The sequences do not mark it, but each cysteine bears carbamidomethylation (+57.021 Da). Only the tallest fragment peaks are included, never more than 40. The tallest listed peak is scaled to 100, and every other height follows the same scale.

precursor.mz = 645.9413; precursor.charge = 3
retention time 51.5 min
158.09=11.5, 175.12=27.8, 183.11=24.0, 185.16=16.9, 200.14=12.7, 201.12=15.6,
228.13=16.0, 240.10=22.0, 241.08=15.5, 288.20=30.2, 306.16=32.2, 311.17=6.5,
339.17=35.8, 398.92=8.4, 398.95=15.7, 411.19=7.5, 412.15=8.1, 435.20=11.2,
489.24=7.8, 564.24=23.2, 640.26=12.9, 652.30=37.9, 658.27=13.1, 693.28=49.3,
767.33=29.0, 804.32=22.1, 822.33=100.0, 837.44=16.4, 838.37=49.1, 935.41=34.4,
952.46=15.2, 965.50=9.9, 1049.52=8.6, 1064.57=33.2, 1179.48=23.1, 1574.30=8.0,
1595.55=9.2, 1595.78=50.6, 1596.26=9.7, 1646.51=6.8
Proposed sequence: EVEANDVDEIEEEEMR
ID confidence: confident
Modified residues: none
Formula: C77H122N20O36S
Calculated mass: 1934.8051 Da
Precursor mass error: -1.6 ppm
Bond coverage: 9 of 15
Source protein: Cofilin, actophorin, putative (G4LX89)
Taxon: Schistosoma mansoni
Order not shown by the fragments: E1-D6, D8-E9
Matched peaks:
822.33  y6
693.28  y5
935.41  y7
306.16  y2
175.12  y1
564.24  y4
1179.48  y9
804.32  y6-H2O
201.12  a2
658.27  b6
640.26  p-NH3+++
158.09  y1-NH3
435.20  y3
411.19  b4-H2O

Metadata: The origin of the sample is Schistosoma mansoni. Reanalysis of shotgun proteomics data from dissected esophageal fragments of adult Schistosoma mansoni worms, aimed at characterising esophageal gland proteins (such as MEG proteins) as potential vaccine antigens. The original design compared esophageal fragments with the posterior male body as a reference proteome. Sample conditions: material: esophageal fragment of adult worm; time: adult, 45 days after mouse infection. The proteins had been digested by trypsin. The instrument used was Q Exactive HF.